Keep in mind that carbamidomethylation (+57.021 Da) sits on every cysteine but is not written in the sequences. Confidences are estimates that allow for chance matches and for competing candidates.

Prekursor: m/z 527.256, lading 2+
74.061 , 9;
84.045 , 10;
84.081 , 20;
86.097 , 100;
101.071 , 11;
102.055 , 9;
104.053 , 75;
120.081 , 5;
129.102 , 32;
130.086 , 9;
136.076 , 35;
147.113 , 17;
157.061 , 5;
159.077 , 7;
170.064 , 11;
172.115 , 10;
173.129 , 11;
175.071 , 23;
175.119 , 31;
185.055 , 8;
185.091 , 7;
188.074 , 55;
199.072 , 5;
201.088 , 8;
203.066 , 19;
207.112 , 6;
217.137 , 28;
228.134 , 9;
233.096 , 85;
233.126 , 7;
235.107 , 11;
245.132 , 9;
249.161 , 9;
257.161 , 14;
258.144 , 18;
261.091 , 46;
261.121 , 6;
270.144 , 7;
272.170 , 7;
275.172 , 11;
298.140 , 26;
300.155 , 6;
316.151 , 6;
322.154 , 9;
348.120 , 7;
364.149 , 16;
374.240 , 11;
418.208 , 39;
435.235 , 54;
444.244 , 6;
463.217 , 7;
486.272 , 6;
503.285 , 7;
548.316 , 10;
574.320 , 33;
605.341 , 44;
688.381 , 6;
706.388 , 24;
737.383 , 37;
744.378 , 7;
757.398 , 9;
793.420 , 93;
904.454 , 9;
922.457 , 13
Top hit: MESTGLPYR
Reliability: 99%
PTMs: none
Formula: C45H72N12O15S
Calculated mass: 1052.4961 Da
Cleavages seen: 7 of 8
Observed mass: 1052.497 Da
Order taken from the database: P7-Y8
Fragment assignments:
74.061,imm T
84.045,imm E-H2O
86.097,imm L/I
102.055,imm E
104.053,imm M
136.076,imm Y
159.077,internal-TG
175.119,y1
233.096,a2
261.091,b2
261.121,internal-PY
348.120,b3
418.208,y3-NH3
435.235,y3
548.316,y4
605.341,y5
688.381,y6-H2O
706.388,y6
793.420,y7
904.454,y8-H2O
922.457,y8

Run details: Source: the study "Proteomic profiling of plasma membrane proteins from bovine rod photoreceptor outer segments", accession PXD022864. The study's record names Bos taurus and Mus musculus. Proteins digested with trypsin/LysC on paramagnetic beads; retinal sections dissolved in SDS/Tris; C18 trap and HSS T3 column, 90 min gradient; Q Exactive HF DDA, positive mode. Conditions of this sample: material: retina serial section; section number: 6. The enzyme used for digestion was trypsin. Mass spectrometer Q Exactive HF, fragmentation HCD.